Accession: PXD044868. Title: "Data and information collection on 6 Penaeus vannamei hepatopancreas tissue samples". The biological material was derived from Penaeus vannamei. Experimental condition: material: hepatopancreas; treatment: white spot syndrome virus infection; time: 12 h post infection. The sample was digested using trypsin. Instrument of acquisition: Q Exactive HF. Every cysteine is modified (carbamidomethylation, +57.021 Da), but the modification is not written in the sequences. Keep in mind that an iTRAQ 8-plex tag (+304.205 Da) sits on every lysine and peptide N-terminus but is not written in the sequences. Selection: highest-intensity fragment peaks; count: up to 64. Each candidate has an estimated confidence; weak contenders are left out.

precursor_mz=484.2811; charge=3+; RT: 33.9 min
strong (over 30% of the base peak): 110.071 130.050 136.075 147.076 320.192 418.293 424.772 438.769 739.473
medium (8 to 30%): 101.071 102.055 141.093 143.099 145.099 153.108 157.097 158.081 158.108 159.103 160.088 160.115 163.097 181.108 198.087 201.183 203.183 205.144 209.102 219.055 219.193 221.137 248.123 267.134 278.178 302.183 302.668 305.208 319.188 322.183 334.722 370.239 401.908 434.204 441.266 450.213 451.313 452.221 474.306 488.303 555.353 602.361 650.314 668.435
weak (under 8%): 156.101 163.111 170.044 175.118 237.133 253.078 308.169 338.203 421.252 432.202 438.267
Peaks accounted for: 147.076 is y1 +Q | 248.123 is y2 +T | 418.293 is b1 +I | 555.353 is b2 +H | 278.178 is b2^2+ | 668.435 is b3 +I | 334.722 is b3^2+ | 739.473 is b4 +A | 370.239 is b4^2+ | 438.769 is b5^2+ +H | 488.303 is b6^2+ +V | 602.361 is b8^2+ +ID | 130.050 is y1-NH3 | 308.169 is int. AHV | 322.183 is int. HIA | 421.252 is int. IAHV | 101.071 is imm(Q) | 110.071 is imm(H) | 305.208 is whole tag
Peptide: IHIAHVIDTQ - very high
Calculated monoisotopic mass: 1449.8247 Da; Bonds covered: 8 of 9; Protein match: Golgi apparatus protein 1 (C7M84_014284, A0A423STU4); Location: 862-871; Precursor neutral mass: 1449.821 Da